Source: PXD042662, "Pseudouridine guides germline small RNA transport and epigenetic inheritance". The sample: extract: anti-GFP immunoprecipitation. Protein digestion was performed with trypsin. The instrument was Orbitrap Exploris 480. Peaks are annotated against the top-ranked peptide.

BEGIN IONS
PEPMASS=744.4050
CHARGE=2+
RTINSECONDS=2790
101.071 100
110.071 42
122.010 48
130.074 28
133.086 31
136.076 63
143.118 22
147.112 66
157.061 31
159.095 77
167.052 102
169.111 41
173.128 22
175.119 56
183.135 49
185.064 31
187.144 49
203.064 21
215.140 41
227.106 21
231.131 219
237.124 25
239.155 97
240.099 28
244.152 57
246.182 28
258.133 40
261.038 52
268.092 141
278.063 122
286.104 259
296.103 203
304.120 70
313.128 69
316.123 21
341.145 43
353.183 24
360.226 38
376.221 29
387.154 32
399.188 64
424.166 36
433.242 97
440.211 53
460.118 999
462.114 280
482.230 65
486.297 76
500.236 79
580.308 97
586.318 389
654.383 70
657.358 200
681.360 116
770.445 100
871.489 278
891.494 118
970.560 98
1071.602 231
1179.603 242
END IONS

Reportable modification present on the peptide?
The answer is no.

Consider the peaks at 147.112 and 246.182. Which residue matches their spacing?
Delta = 99.070; match: valine (V) (residue mass 99.068).

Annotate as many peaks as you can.
147.11 → y1
246.18 → y2
360.23 → y3
586.32 → y5
657.36 → y6
770.45 → y7
871.49 → y8
970.56 → y9
1071.60 → y10
203.06 → b2
286.10 → b3-H2O
399.19 → b4-H2O
500.24 → b5-H2O
341.15 → int(PEN)
440.21 → int(PENV)

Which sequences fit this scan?
1) DSTITVTLAPENVK, probability 90%